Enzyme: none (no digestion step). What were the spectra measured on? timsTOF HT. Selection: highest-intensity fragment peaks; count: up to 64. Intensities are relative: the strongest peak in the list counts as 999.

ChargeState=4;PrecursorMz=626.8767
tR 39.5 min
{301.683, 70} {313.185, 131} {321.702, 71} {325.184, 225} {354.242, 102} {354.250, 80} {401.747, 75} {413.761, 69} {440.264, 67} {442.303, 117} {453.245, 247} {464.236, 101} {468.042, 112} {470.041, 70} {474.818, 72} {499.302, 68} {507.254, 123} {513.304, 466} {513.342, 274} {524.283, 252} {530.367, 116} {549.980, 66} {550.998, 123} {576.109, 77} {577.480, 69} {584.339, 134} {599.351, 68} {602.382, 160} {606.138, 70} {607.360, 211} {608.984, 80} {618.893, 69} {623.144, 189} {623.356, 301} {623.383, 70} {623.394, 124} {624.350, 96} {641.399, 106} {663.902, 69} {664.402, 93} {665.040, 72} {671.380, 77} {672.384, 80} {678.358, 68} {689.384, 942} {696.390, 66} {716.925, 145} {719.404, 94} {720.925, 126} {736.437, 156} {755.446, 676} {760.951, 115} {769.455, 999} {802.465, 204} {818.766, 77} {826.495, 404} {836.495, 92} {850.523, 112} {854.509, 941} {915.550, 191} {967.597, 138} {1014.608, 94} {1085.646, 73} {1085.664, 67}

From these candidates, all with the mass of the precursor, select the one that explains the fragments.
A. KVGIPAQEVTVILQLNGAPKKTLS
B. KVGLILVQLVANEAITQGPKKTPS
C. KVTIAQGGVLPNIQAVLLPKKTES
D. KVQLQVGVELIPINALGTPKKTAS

Option C: KVTIAQGGVLPNIQAVLLPKKTES.

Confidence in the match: 0.99
Peak identities: {"313.19": "internal IAQ", "354.25": "internal PKK", "442.30": "b4", "453.25": "internal PNIQ", "464.24": "y4", "499.30": "y9-NH3^2", "513.30": "y14^3", "513.34": "b5", "524.28": "internal PNIQA", "551.00": "y15^3", "584.34": "internal PKKTE", "607.36": "y11^2", "623.36": "internal PNIQAV", "623.38": "b6-H2O", "641.40": "b6", "663.90": "y12^2", "664.40": "y12^2 M+1", "671.38": "y6-H2O", "689.38": "y6", "720.93": "y13^2", "755.45": "b8", "769.46": "y14^2", "802.47": "y7", "836.50": "b9-H2O", "854.51": "b9", "915.55": "y8", "967.60": "b10", "1014.61": "y9", "1085.66": "y10"}